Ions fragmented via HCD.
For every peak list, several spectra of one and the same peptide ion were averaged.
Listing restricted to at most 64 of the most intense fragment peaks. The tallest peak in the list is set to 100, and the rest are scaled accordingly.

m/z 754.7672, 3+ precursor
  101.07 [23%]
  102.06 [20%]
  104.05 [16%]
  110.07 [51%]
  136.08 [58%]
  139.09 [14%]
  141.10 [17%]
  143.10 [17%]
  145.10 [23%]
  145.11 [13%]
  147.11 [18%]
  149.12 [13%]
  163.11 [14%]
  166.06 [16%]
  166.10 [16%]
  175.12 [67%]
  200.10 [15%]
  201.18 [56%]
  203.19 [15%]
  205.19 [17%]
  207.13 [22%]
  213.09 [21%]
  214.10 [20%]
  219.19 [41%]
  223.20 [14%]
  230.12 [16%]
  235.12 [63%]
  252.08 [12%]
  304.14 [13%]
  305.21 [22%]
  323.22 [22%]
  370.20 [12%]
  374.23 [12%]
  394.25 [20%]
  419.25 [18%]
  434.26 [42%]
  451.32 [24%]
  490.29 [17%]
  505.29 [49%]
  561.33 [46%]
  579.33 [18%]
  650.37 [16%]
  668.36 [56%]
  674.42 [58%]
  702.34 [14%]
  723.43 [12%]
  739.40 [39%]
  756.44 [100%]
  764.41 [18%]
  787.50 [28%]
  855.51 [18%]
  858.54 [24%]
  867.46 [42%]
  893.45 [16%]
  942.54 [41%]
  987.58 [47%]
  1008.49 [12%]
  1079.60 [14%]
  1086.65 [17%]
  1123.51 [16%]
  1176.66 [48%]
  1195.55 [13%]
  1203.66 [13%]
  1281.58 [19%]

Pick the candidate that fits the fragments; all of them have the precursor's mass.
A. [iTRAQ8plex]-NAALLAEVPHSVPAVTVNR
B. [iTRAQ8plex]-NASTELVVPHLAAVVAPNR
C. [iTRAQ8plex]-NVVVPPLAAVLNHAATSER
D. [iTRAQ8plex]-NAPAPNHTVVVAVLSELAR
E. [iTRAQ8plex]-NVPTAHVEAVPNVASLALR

Candidate A. The matched b and y ions number 14 for A, 4 for B, 2 for C, 3 for D and 2 for E.

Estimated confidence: confident
Ions assigned: y1 = 175.12, y7 = 756.44, y8 = 855.51, y9 = 942.54, y10 = 1079.60, y11 = 1176.66, b1 = 419.25, b2 = 490.29, b3 = 561.33, b4 = 674.42, b5 = 787.50, b6 = 858.54, b7 = 987.58, b8 = 1086.65, immonium E = 102.06, immonium H = 110.07, intact tag = 305.21